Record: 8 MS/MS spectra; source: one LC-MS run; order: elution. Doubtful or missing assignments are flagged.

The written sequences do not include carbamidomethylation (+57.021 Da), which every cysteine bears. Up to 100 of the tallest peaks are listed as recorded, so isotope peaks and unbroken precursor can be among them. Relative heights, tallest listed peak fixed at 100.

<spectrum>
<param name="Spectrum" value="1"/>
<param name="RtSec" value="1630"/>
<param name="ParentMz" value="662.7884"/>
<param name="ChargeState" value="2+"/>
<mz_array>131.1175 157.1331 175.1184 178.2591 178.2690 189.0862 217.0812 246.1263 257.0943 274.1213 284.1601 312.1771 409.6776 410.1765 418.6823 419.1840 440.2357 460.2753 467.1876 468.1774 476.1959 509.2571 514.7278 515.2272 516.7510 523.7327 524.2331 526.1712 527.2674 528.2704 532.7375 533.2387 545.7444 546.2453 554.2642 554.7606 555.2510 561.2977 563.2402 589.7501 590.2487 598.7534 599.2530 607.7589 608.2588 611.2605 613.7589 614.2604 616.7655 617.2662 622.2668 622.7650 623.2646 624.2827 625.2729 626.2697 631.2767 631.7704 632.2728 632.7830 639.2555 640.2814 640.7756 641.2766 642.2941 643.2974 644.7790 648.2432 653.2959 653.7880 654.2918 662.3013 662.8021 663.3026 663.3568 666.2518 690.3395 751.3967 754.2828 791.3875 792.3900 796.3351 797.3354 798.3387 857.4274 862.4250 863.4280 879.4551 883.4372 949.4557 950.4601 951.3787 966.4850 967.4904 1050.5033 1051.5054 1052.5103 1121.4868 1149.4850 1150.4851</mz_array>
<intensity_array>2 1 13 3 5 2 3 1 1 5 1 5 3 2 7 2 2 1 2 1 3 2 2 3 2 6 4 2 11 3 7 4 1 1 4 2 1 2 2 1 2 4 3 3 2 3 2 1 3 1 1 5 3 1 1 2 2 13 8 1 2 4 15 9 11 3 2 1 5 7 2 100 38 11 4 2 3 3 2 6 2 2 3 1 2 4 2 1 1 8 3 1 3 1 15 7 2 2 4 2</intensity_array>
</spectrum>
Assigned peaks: nothing assigned
Hits: unassigned

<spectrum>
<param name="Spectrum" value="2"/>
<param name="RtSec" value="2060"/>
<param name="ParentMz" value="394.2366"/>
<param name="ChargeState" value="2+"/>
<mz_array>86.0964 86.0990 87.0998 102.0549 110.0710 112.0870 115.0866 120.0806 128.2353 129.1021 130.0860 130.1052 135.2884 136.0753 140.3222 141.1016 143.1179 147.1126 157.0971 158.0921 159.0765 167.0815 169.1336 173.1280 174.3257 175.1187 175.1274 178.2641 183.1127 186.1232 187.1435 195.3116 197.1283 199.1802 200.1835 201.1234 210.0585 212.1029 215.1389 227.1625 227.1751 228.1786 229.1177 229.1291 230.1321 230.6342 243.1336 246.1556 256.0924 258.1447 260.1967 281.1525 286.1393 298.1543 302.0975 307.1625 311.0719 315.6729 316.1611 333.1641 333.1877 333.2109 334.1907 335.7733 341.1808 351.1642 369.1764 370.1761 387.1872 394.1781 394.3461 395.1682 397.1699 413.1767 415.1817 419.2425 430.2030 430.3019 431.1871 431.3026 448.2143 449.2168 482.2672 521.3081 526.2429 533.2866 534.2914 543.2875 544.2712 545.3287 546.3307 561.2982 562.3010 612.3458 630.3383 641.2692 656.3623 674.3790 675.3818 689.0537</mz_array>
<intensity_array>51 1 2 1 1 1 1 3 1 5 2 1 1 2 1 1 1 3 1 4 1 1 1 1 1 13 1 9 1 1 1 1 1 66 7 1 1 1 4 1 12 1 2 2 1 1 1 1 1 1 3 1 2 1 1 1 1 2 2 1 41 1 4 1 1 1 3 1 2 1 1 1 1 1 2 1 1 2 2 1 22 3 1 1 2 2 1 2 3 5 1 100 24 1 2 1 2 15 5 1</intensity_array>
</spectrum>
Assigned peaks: L/I immonium 86.0964, L/I immonium+i 87.0998, R-NH3 immonium 112.0870, y(1)-NH3 158.0921, internal-SA 159.0765, y(1) 175.1187, a(2) 199.1802, a(2)+i 200.1835, internal-LD-CO 201.1234, b(2) 227.1751, b(2)+i 228.1786, internal-LD 229.1177, y(2)-NH3 229.1291, y(2)-NH3+i 230.1321, y(2) 246.1556, y(5)(2+) 281.1525, y(3)-NH3 316.1611, y(3) 333.1877, y(3)+i 334.1907, internal-LDSA 387.1872, y(4)-H2O 430.2030, y(4)-NH3 431.1871, y(4) 448.2143, y(4)+i 449.2168, y(5)-H2O 543.2875, y(5)-NH3 544.2712, y(5) 561.2982, y(5)+i 562.3010, y(6) 674.3790, y(6)+i 675.3818
Hits:
1) LILDSAR (0.95)
Theoretical neutral mass: 786.4600 Da
Precursor mass error: -1.7 ppm
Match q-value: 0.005

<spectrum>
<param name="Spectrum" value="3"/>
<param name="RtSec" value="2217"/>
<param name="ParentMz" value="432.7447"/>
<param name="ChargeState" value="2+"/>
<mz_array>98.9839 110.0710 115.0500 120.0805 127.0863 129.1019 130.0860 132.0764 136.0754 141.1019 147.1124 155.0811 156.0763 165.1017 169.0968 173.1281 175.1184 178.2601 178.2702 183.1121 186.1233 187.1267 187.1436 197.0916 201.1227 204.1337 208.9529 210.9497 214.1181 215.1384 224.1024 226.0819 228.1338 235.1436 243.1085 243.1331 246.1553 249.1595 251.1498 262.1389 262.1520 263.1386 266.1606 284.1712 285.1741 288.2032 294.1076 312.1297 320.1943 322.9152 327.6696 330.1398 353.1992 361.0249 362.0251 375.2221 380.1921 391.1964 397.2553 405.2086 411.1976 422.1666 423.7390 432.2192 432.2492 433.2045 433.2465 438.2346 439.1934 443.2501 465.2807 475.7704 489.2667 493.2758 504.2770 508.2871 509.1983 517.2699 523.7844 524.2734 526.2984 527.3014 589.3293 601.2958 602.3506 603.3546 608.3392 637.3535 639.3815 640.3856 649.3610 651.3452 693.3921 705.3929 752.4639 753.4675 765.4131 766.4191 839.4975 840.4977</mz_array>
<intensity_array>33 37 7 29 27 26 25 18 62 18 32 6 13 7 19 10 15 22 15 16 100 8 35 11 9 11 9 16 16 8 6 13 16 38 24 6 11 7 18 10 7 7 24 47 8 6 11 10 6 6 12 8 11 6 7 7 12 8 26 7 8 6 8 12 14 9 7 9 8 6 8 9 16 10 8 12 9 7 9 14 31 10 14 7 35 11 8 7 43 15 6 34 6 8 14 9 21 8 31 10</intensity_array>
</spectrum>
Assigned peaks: y(1)-H2O 129.1019, y(1)-NH3 130.0860, Y immonium 136.0754, y(1) 147.1124, a(2) 235.1436, y(2) 262.1389, b(2) 263.1386, y(3) 375.2221, precursor-H2O(2+) 423.7390, y(4) 489.2667, y(5) 602.3506, y(5)+i 603.3546, y(6) 765.4131, y(6)+i 766.4191
Hits:
1) VYINLDK (0.95)
Theoretical neutral mass: 863.4753 Da
Precursor mass error: -0.5 ppm
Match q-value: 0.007

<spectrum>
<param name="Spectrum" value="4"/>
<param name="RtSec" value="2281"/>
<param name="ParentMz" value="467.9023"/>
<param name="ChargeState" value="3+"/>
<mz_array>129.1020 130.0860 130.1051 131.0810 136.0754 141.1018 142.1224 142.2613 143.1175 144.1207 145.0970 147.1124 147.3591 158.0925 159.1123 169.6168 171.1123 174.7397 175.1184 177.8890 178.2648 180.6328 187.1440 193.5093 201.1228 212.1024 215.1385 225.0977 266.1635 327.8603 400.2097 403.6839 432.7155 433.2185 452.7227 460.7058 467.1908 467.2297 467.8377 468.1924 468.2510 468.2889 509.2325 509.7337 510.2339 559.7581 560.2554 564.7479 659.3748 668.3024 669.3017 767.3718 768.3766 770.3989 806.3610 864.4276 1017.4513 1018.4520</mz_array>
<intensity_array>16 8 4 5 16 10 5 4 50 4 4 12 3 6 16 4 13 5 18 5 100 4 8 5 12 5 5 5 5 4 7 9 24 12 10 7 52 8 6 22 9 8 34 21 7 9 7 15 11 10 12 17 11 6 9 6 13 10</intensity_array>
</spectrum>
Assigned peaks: a(2) 143.1175, a(2)+i 144.1207, y(1)-NH3 158.0925, b(2) 171.1123, y(1) 175.1184, y(6)(2+) 403.6839, y(7)(2+) 460.7058, y(8)(2+) 509.2325, y(8)(2+)+i 509.7337, y(8)(2+)+2i 510.2339, y(9)(2+) 559.7581, y(9)(2+)+i 560.2554, y(5) 669.3017, y(6) 806.3610, y(8) 1017.4513, y(8)+i 1018.4520
Hits:
1) AVLTPNHMEFSR (0.99)
Theoretical neutral mass: 1400.6871 Da
Precursor mass error: -1.4 ppm
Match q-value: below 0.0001

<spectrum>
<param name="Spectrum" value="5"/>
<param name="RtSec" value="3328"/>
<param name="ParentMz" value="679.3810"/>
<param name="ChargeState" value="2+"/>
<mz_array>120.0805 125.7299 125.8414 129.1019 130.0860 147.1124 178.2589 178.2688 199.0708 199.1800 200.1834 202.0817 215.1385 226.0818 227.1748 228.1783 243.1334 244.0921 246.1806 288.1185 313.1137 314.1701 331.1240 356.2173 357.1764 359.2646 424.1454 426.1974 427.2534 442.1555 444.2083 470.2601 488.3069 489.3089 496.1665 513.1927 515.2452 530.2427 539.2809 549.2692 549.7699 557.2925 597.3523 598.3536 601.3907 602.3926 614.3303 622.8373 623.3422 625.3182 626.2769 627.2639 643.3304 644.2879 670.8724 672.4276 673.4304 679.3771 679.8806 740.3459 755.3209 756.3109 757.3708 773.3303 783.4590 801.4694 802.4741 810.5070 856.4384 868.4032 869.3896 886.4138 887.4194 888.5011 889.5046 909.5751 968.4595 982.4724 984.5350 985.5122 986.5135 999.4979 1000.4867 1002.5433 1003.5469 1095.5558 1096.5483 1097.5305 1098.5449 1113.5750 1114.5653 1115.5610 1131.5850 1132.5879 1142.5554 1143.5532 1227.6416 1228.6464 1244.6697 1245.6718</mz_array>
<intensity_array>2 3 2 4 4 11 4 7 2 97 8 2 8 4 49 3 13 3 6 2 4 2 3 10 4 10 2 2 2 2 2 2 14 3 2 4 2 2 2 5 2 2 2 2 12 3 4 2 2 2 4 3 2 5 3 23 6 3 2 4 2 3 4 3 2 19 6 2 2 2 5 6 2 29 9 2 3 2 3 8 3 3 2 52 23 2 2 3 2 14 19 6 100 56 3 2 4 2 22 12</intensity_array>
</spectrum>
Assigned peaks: nothing assigned
Hits: unidentified

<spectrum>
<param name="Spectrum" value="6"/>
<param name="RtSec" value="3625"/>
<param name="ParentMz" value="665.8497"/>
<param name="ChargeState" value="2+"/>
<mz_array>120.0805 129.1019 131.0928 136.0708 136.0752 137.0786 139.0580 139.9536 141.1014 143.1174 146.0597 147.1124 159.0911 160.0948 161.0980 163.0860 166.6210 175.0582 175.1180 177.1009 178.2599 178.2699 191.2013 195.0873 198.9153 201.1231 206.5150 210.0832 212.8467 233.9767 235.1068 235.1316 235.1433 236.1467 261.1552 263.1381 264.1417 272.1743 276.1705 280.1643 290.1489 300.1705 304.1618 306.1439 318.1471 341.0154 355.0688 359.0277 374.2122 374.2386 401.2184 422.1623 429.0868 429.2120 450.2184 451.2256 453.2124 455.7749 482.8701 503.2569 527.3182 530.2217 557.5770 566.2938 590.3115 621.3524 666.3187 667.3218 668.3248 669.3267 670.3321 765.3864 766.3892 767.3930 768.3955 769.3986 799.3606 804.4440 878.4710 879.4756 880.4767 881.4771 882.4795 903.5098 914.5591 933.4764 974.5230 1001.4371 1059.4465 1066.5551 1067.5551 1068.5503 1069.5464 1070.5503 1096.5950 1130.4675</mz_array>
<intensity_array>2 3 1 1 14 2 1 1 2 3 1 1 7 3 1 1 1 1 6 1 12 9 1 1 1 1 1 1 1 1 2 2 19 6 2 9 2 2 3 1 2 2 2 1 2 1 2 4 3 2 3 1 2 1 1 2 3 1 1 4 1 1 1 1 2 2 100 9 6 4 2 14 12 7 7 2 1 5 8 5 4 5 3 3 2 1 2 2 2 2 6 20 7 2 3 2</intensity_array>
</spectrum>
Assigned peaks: nothing assigned
Hits: no reliable match

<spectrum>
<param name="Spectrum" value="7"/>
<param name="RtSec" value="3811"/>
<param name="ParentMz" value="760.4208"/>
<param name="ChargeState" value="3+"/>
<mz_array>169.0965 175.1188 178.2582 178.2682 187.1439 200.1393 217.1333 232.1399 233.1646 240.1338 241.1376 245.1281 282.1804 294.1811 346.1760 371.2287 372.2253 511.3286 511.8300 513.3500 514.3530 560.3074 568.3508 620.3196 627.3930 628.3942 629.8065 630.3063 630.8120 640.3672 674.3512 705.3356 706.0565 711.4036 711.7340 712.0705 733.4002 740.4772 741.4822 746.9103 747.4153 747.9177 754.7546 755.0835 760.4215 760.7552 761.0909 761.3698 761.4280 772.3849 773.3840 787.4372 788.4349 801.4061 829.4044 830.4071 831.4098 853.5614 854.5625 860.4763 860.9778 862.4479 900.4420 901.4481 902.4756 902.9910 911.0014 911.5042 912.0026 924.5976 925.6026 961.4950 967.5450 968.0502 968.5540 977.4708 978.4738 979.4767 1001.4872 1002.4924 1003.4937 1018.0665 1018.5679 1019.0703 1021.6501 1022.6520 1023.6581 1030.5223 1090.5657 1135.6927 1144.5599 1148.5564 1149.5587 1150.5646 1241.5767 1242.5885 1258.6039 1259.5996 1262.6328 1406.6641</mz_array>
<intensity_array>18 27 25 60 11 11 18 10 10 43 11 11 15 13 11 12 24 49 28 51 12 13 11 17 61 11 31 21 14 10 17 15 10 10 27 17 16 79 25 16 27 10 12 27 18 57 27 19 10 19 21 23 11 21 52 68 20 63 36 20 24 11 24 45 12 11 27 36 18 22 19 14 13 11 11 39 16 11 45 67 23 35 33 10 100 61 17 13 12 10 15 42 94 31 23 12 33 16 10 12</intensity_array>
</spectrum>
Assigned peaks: y(1) 175.1188, y(3)-NH3(2+) 200.1393, a(2) 217.1333, b(2) 245.1281, internal-PAL 282.1804, b(3) 346.1760, y(9)(2+) 511.3286, y(9)(2+)+i 511.8300, y(4) 513.3500, y(4)+i 514.3530, b(5) 560.3074, y(10)(2+) 568.3508, y(5) 627.3930, y(5)+i 628.3942, internal-PTLTNI 640.3672, b(6) 674.3512, y(6) 740.4772, y(6)+i 741.4822, y(13)(2+) 746.9103, y(13)(2+)+i 747.4153, y(13)(2+)+2i 747.9177, precursor(3+) 760.4215, b(7) 787.4372, b(7)+i 788.4349, y(7) 853.5614, y(7)+i 854.5625, y(15)(2+) 860.4763, y(15)(2+)+i 860.9778, y(16)(2+) 911.0014, y(16)(2+)+i 911.5042, y(16)(2+)+2i 912.0026, y(8) 924.5976, y(8)+i 925.6026, y(17)(2+) 967.5450, y(17)(2+)+i 968.0502, y(17)(2+)+2i 968.5540, y(18)(2+) 1018.0665, y(18)(2+)+i 1018.5679, y(18)(2+)+2i 1019.0703, y(9) 1021.6501, y(9)+i 1022.6520, y(9)+2i 1023.6581, b(9) 1030.5223, y(10) 1135.6927, b(10) 1144.5599, b(11)-NH3 1241.5767, b(11)-NH3+i 1242.5885, b(11) 1258.6039, b(11)+i 1259.5996
Hits:
1) FPTLTNINENNPALLNPIKR (0.95)
Theoretical neutral mass: 2278.2434 Da
Precursor mass error: -1.2 ppm
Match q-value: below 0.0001
Another precursor seems to contribute: GSLLFTAGPLEEER (2+), giving b(4) 371.2287, y(6) 772.3849, y(7) 829.4044, y(8) 900.4420, y(9) 1001.4872, y(10) 1148.5564

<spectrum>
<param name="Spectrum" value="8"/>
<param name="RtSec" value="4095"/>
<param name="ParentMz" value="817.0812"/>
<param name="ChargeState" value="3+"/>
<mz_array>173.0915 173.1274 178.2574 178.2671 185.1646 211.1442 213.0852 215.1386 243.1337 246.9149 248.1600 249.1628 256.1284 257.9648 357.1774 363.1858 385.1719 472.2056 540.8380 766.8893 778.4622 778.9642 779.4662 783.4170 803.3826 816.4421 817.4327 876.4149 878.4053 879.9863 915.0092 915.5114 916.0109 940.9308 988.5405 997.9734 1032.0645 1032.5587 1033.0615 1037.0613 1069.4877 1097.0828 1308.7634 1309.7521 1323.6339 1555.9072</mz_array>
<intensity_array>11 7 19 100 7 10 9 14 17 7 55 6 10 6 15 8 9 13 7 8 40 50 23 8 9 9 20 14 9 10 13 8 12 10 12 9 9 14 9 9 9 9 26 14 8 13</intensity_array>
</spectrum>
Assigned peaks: nothing assigned
Hits: no confident match

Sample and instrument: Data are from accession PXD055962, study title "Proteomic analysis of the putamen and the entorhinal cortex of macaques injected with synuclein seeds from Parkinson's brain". The sample: organism: Papio (baboon). Digest: trypsin. Instrument: Orbitrap Fusion Lumos, HCD.